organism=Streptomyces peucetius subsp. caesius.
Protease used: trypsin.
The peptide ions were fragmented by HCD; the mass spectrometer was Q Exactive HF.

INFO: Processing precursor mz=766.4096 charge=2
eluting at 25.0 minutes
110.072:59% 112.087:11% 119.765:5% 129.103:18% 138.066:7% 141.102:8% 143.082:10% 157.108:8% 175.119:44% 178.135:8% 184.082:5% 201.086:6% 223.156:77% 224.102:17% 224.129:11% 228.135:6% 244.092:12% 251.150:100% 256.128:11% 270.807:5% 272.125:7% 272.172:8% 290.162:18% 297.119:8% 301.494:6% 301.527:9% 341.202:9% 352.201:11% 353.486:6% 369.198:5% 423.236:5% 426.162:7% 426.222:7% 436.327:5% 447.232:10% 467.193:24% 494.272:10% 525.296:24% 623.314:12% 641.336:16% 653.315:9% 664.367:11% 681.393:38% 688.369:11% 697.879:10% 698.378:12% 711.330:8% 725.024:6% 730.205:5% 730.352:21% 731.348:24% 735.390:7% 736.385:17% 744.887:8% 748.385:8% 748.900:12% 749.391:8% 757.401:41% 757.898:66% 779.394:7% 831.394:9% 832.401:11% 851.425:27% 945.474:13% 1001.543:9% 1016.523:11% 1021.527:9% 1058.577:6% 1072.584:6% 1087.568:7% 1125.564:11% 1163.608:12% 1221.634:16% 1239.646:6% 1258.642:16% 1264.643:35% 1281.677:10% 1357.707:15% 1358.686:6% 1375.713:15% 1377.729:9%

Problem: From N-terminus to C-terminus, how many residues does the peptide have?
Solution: Residues: 14.

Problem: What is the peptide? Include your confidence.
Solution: HLTAAELDRVGHGR
Confidence: confident, 99%

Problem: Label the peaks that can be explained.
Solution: 110.072 = imm(H) | 112.087 = imm(R-NH3) | 143.082 = AA internal | 157.108 = y_1-H2O | 175.119 = y_1 | 201.086 = AE internal | 223.156 = a_2 | 251.150 = b_2 | 272.125 = AAE internal | 352.201 = b_3 | 369.198 = y_3 | 423.236 = b_4 | 426.222 = y_4 | 494.272 = b_5 | 525.296 = y_5 | 623.314 = b_6 | 641.336 = y_12²⁺ | 664.367 = y_6-NH3 | 681.393 = y_6 | 697.879 = y_13²⁺ | 698.378 = y_13²⁺ iso1 | 757.401 = precursor-H2O²⁺ | 757.898 = precursor-NH3²⁺ | 779.394 = y_7-NH3 | 851.425 = b_8 | 1021.527 = y_9-NH3 | 1163.608 = b_11 | 1264.643 = y_12-NH3 | 1281.677 = y_12 | 1357.707 = b_13 | 1377.729 = y_13-NH3